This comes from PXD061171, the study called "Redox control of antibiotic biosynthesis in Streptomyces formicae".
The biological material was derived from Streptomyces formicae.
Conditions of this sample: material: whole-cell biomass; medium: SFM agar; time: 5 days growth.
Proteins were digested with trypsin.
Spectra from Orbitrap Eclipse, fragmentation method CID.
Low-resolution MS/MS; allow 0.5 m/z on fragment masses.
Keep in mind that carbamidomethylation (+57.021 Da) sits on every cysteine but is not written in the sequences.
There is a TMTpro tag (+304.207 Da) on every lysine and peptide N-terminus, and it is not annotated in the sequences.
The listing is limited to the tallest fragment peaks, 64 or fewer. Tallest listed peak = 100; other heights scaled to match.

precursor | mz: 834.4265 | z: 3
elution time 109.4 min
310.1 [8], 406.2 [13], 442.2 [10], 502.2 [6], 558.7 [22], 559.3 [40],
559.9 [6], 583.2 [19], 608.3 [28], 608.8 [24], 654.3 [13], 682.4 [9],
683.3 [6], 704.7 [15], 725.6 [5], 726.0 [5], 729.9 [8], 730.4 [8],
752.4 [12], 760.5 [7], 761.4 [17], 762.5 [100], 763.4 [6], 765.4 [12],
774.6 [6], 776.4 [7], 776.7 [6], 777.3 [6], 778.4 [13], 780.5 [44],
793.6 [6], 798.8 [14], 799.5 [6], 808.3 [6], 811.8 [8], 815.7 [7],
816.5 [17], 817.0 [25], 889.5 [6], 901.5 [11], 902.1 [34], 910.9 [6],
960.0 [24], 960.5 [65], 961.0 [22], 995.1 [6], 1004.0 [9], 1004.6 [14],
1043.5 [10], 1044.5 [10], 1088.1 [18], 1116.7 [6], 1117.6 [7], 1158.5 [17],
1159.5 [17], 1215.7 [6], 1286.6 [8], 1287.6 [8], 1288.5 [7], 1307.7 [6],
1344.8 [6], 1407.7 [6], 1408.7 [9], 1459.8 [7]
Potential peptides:
1. WEGVLNLVQDPTYVSWQY (highly likely, 90%)
Modifications: only the fixed ones
Formula: C112[13C]7H170N24[15N]2O33
Precursor mass error: -0.9 ppm
Bond coverage: 11 of 17
Protein match: N-acetylmuramoyl-L-alanine amidase (KY5_7686c, A0A291QMJ0)
Residues: 313-330
Species: Streptomyces formicae
Specificity: one end was not made by the enzyme
Order not shown by the fragments: W1-V4, N6-L7, T12-Y13, Q17-Y18
Fragment annotation:
310.1 y2+
559.3 b7++
583.2 y4+
608.3 b8++
682.4 y5+
729.9 b10++
776.4 b4+
778.4 b11++
889.5 b5+
901.5 b13-H2O++
960.5 b14++
1004.0 b15++
1043.5 y8+
1116.7 b7+
1158.5 y9+
1215.7 b8+
1286.6 y10+
1287.6 y10+ isotope